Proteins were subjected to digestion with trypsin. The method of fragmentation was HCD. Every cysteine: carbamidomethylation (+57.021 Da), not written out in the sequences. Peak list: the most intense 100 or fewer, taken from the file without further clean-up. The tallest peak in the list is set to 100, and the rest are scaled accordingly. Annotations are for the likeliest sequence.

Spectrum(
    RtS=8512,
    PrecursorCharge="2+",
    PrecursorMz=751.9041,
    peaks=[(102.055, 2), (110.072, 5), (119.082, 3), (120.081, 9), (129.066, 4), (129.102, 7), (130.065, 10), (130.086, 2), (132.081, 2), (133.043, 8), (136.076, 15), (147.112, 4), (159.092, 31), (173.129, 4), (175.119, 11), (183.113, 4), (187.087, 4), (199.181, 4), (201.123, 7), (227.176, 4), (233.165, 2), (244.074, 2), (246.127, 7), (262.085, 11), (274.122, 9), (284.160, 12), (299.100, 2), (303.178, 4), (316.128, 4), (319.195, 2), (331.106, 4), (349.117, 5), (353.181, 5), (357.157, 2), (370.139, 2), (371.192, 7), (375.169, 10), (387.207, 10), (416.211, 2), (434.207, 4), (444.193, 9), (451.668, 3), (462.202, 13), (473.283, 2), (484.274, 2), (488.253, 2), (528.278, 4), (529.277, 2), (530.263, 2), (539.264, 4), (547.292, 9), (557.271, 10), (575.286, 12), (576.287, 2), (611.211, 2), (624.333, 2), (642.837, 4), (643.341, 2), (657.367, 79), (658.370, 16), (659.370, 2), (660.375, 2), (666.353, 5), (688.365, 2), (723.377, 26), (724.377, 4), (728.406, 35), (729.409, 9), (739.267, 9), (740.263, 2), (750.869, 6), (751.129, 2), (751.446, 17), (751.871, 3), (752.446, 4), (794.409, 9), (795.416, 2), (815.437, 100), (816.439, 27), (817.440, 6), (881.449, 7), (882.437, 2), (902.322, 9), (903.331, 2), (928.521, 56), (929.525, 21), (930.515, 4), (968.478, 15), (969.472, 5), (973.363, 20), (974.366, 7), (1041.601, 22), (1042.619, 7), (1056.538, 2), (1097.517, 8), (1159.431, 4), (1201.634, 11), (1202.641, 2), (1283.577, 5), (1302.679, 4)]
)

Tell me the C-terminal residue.
R, that is, arginine.

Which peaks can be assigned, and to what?
* 175.119 = y_1 +R
* 303.178 = y_2 +Q
* 473.283 = y_4 +GI
* 657.367 = y_6 +PS
* 728.406 = y_7 +A
* 815.437 = y_8 +S
* 928.521 = y_9 +L
* 1041.601 = y_10 +L
* 1201.634 = y_11 +C
* 1302.679 = y_12 +T
* 201.123 = b_2 +LS
* 462.202 = b_4 +TC
* 575.286 = b_5 +L
* 688.365 = b_6 +L
* 642.837 = y_12-H2O^2+
* 183.113 = b_2-H2O
* 284.160 = b_3-H2O
* 444.193 = b_4-H2O
* 557.271 = b_5-H2O
* 173.129 = a_2
* 434.207 = a_4
* 547.292 = a_5
* 660.375 = a_6
* 199.181 = int LL-CO
* 227.176 = int LL
* 244.074 = int TC-H2O
* 246.127 = int CL-CO
* 262.085 = int TC
* 274.122 = int CL
* 331.106 = int STC-H2O
* 349.117 = int STC
* 357.157 = int TCL-H2O
* 375.169 = int TCL
* 387.207 = int CLL
* 488.253 = int TCLL
* 133.043 = C(cam) immonium
* 576.287 = b_5 13C
* 643.341 = y_12-H2O^2+ 13C
* 658.370 = y_6 13C
* 659.370 = y_6 13C2
* 729.409 = y_7 13C
* 816.439 = y_8 13C
* 817.440 = y_8 13C2
* 929.525 = y_9 13C
* 1202.641 = y_11 13C

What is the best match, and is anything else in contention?
LSTCLLSAPSGIQR (prob. 0.99)

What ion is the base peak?
m/z 815.437 = y_8; the last 8 residues (SAPSGIQR), charge 1+.

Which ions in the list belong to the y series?
y1, y2, y4, y6, y7, y8, y9, y10, y11 and y12.

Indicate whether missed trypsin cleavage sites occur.
No missed sites.

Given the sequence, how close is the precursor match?
theoretical_mz=751.9034; error=+0.9 ppm.